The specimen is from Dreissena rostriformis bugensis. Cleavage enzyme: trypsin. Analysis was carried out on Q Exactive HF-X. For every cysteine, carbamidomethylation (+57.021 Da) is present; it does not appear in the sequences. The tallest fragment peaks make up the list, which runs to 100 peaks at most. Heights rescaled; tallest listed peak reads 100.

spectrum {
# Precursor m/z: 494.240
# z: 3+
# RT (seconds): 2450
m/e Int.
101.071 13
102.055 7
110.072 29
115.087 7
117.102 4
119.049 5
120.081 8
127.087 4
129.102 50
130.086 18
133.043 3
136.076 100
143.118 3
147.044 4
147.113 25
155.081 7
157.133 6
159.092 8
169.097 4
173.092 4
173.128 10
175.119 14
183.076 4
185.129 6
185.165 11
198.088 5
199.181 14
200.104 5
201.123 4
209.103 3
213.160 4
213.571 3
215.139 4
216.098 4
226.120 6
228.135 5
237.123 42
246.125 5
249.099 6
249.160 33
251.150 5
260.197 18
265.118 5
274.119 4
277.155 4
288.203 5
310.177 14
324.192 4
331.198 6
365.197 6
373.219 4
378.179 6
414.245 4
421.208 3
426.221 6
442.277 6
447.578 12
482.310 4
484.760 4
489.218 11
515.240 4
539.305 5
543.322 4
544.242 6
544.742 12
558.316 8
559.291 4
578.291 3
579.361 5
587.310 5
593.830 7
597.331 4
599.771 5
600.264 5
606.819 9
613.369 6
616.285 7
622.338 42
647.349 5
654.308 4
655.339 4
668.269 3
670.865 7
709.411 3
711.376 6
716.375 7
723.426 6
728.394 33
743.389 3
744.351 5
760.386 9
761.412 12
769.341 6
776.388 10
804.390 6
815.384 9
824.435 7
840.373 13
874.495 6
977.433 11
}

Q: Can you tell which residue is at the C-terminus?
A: K = lysine.

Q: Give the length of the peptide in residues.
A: It contains 12 residues.

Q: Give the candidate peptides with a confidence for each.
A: YIVQHADNTEYK (0.99)

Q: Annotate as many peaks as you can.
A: 147.113 = y(1); 310.177 = y(2); 654.308 = y(5); 769.341 = y(6); 840.373 = y(7); 977.433 = y(8); 489.218 = y(8) 2+; 277.155 = b(2); 129.102 = y(1)-H2O; 130.086 = y(1)-NH3; 421.208 = y(3)-H2O; 544.242 = y(9)-H2O 2+; 249.160 = a(2); 101.071 = imm. Q; 102.055 = imm. E; 110.072 = imm. H; 136.076 = imm. Y

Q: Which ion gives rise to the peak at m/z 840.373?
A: m/z 840.373 is due to y(7), that is, the last 7 residues (ADNTEYK), charge 1+.

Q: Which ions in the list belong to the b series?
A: b2.

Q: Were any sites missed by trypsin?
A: Zero.

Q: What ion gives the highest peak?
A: The peak at m/z 136.076 is imm. Y: the immonium ion of tyrosine.